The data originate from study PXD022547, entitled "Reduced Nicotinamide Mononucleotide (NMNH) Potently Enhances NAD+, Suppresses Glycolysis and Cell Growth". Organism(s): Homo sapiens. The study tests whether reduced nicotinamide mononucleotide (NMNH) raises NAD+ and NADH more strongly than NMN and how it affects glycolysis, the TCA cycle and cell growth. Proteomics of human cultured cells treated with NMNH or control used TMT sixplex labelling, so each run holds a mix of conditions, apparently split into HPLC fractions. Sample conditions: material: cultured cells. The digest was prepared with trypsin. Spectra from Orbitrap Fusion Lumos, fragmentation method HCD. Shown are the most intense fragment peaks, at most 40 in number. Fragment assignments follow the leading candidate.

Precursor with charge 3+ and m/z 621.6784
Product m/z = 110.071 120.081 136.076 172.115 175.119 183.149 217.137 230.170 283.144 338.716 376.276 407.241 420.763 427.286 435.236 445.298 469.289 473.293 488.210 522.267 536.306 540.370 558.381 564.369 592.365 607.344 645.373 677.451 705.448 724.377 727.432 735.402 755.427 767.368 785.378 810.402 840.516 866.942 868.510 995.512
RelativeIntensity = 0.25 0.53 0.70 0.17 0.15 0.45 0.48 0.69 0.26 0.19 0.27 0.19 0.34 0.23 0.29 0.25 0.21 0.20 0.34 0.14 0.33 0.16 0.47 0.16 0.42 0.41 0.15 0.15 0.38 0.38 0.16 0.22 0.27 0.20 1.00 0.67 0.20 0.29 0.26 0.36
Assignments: 785.38 (y8+) | 136.08 (Imm-Y) | 230.17 (cleaved tag) | 120.08 (Imm-F) | 558.38 (b3+) | 592.37 (internal SK[TMT6plex]F) | 705.45 (b4+) | 995.51 (y10+) | 488.21 (y5+) | 435.24 (internal PSLH) | 755.43 (internal SK[TMT6plex]FY) | 868.51 (b5+) | 110.07 (Imm-H) | 767.37 (y8-H2O+) | 840.52 (a5+) | 540.37 (b3-H2O+) | 677.45 (a4+) | 645.37 (internal PIPSLH) | 522.27 (internal PSLHS)
Call: ISK[TMT6plex]FYPIPSLHSTGS
Conf.: 90%
Competing matches: nothing close
Formula: C84[13C]4H136N19[15N]O24
Error: -0.4 ppm
Bonds covered: 5 of 14
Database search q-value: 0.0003
Source protein: STE20-like serine/threonine-protein kinase (SLK, Q9H2G2)